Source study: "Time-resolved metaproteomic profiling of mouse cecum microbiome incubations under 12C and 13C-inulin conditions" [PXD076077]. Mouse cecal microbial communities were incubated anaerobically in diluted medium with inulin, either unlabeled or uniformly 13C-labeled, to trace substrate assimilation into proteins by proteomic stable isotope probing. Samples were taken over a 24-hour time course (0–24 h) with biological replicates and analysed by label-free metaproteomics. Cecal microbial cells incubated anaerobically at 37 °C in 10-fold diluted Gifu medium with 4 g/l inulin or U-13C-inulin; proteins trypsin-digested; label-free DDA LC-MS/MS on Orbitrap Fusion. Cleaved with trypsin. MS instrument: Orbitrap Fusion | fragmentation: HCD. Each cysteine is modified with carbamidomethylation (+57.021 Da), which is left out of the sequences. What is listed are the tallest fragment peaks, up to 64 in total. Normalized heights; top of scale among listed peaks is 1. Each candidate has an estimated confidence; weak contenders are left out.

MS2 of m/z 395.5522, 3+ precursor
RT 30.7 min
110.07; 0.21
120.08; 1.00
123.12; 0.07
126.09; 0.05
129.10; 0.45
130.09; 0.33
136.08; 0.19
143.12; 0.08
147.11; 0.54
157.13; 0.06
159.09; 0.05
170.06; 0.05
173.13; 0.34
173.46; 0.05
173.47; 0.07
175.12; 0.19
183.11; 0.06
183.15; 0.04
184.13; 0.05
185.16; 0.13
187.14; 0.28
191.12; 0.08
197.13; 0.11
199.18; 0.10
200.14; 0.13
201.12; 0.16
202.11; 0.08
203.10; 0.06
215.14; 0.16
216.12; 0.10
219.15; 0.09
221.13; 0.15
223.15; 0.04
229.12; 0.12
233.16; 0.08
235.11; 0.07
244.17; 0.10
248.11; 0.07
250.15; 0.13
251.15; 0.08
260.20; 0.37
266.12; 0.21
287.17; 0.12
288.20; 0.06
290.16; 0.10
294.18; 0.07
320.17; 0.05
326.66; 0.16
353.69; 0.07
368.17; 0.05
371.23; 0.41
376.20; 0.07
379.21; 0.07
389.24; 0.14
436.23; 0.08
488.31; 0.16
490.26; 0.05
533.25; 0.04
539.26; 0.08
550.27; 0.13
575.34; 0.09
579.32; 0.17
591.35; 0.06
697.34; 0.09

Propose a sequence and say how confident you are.
GAHIGNFVEIK
Certainty: confident, 99%

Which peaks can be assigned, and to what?
imm(F) = 120.08 | y1 = 147.11 | y1-H2O = 129.10 | y3-H2O = 371.23 | y2 = 260.20 | y1-NH3 = 130.09 | imm(H) = 110.07 | b3 = 266.12 | y4 = 488.31 | internal VE-CO = 201.12 | y3 = 389.24 | b6 = 550.27 | internal VE = 229.12 | b7 = 697.34 | b5 = 436.23 | internal HI = 251.15 | b4 = 379.21 | b3-H2O = 248.11 | b6-NH3 = 533.25 | internal HI-CO = 223.15

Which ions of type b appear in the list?
b3, b4, b5, b6 and b7.